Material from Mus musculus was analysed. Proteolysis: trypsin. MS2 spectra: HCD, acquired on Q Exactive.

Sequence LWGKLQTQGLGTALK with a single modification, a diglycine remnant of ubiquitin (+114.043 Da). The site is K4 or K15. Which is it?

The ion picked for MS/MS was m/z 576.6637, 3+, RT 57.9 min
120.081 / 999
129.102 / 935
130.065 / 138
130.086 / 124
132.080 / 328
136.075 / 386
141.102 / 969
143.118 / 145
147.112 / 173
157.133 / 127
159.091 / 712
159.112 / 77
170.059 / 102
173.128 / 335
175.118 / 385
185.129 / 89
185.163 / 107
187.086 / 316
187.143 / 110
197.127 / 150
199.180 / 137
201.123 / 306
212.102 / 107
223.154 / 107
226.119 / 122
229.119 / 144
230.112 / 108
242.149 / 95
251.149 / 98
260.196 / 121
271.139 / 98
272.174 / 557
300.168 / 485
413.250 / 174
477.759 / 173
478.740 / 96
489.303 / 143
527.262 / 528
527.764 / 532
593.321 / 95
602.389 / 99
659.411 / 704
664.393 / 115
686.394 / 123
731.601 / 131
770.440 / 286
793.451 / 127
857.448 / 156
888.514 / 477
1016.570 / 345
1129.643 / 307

The fragment evidence, y7 at 659.411, y9 at 888.514 and y10 at 1016.570, agrees with K4 but not with K15. Position of the modification: K4. Written out: LWGK(gg)LQTQGLGTALK.

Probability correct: 99%
Peaks accounted for: 147.11: y1 +K; 260.20: y2 +L; 489.30: y5 +GTA; 602.39: y6 +L; 659.41: y7 +G; 888.51: y9 +TQ; 1016.57: y10 +Q; 1129.64: y11 +L; 686.39: y12^2 +K(gg); 300.17: b2 +LW; 129.10: y1-H2O; 130.09: y1-NH3; 770.44: y8-NH3; 272.17: a2; 212.10: internal-GTA-H2O; 230.11: internal-GTA; 413.25: internal-GK(gg)L; 159.09: immonium W